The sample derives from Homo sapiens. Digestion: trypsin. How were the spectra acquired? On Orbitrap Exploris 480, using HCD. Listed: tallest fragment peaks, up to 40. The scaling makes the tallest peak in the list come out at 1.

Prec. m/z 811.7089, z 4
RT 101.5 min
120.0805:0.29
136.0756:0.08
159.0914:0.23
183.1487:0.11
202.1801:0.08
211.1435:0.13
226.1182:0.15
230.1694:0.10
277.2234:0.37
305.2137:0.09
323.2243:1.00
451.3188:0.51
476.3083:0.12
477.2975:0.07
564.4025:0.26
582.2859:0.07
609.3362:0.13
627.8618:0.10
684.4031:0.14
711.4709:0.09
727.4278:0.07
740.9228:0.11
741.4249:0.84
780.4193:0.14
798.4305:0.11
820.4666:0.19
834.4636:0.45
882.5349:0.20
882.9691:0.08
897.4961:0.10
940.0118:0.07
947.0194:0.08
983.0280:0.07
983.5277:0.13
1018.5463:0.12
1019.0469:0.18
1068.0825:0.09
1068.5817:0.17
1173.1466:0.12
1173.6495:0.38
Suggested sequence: (tmtpro)-K(tmtpro)VN(deam)ESSLNWPQLENIGNFIK(tmtpro), probability 0.95
Monoisotopic mass: 3242.8121 Da | Precursor mass error: -1.7 ppm | Intensity explained: 50% | Bonds covered: 11 of 19 | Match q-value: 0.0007 | Protein match: Calponin-3 (CNN3, Q15417) | Species: Homo sapiens | Precursor neutral mass: 3242.806 Da
Peak assignments:
m/z 741.42: b8++
m/z 451.32: y1
m/z 834.46: b9++
m/z 120.08: F immonium
m/z 564.40: y2
m/z 159.09: W immonium
m/z 882.53: y5
m/z 1068.58: b13++ iso1
m/z 226.12: internal-PQ
m/z 684.40: b7++
m/z 476.31: b3++
m/z 627.86: b6++
m/z 1068.08: b13++
m/z 711.47: y3
m/z 305.21: tag ion
m/z 947.02: b11++
m/z 582.29: internal-PQLEN